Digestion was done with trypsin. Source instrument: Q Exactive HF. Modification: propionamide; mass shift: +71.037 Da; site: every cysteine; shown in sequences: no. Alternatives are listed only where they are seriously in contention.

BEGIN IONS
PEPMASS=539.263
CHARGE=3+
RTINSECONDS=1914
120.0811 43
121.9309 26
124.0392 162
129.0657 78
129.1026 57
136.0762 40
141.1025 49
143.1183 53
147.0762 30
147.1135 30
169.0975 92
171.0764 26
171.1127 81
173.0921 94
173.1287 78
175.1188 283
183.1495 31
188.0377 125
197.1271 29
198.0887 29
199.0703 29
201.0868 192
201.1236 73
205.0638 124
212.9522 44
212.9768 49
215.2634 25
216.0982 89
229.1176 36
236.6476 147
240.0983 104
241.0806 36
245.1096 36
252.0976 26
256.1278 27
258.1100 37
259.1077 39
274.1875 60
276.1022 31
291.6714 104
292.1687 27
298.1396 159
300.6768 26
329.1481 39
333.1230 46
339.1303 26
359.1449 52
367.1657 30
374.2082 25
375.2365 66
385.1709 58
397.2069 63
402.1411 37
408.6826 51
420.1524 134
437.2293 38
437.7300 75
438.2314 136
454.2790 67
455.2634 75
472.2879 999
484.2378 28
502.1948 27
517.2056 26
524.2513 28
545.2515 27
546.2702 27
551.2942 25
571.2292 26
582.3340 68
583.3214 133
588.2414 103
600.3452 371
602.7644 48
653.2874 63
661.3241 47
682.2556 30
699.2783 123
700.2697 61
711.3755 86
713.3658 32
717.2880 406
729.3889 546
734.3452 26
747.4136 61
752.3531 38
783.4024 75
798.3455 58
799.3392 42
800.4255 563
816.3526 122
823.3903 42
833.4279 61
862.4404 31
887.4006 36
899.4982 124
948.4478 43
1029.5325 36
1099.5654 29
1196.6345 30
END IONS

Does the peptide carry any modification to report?
Yes. To report: oxidation on M2.

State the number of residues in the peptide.
15 amino acid residues.

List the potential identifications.
GM[+15.9949]QSPAEVAEQPTVR, 0.99

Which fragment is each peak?
141.1025: int(PA-28)
143.1183: int(VA-28)
169.0975: int(PA)
171.1127: int(VA)
173.0921: int(AE-28)
173.1287: int(TV-28)
175.1188: y(1)
198.0887: int(QS-18)
201.0868: int(AE)
201.1236: int(TV)
205.0638: b(2)
216.0982: int(QS)
229.1176: int(EV)
236.6476: y(4)^2
240.0983: int(EQ-18)
256.1278: int(SPA)
258.1100: int(EQ)
274.1875: y(2)
276.1022: int(M[+15.9949]Q)
291.6714: y(5)-18^2
298.1396: int(PAE)
300.6768: y(5)^2
329.1481: int(AEQ)
333.1230: b(3)
375.2365: y(3)
385.1709: int(SPAE)
397.2069: int(PAEV)
402.1411: b(4)-18
420.1524: b(4)
454.2790: y(4)-18
455.2634: y(4)-17
472.2879: y(4)
517.2056: b(5)
582.3340: y(5)-18
583.3214: y(5)-17
588.2414: b(6)
600.3452: y(5)
653.2874: b(7)-64
699.2783: b(7)-18
700.2697: b(7)-17
711.3755: y(6)-18
717.2880: b(7)
729.3889: y(6)
752.3531: b(8)-64
783.4024: y(7)-17
798.3455: b(8)-18
799.3392: b(8)-17
800.4255: y(7)
816.3526: b(8)
823.3903: b(9)-64
887.4006: b(9)
899.4982: y(8)
1099.5654: y(10)
1196.6345: y(11)

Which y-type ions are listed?
y1, y2, y3, y4, y5, y6, y7, y8, y10 and y11.

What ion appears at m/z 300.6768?
The peak at m/z 300.6768 belongs to y(5)^2, i.e. the last 5 residues (QPTVR), charge 2+.

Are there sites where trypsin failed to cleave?
Missed sites: 0.

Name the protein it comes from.
Epiplakin 1 (EPPK1, A0A3Q1LMV9), residues 1224 to 1238.